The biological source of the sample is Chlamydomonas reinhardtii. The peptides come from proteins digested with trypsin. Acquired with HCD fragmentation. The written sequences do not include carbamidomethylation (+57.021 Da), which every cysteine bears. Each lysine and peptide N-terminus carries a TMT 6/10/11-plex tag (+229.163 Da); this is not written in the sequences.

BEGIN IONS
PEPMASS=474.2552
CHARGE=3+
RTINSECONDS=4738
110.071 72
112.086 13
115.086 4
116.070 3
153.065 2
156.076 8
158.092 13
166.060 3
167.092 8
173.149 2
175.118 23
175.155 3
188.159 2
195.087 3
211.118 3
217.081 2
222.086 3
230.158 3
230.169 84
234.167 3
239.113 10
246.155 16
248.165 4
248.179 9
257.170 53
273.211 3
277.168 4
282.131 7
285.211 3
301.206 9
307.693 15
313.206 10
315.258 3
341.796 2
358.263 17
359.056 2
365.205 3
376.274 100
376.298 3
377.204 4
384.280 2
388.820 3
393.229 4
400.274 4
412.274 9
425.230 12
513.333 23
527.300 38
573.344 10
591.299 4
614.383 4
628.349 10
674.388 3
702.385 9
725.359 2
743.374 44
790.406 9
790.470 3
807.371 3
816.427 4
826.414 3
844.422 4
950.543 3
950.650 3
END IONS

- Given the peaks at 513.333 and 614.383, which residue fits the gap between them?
  The spacing of 101.050 matches threonine (T), whose residue mass is 101.048.

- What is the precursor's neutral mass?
  Applying (m/z − 1.00728) × 3 yields 1419.744 Da.

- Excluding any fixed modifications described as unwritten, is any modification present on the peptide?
  The answer is yes: oxidation on M1.

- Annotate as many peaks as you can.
  376.27: y1 +K
513.33: y2 +H
257.17: y2(2+)
614.38: y3 +T
307.69: y3(2+)
365.21: y4(2+) +D
377.20: b1 +M[Oxidation]
591.30: b3 +VD
807.37: b5 +TD
358.26: y1-H2O
412.27: b2-CH4SO
527.30: b3-CH4SO
628.35: b4-CH4SO
743.37: b5-CH4SO
844.42: b6-CH4SO
110.07: immonium H
230.17: whole tag

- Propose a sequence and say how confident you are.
  M[Oxidation]VDTDTHK
Reliability: almost certain, 99%
Lower-ranked matches: none found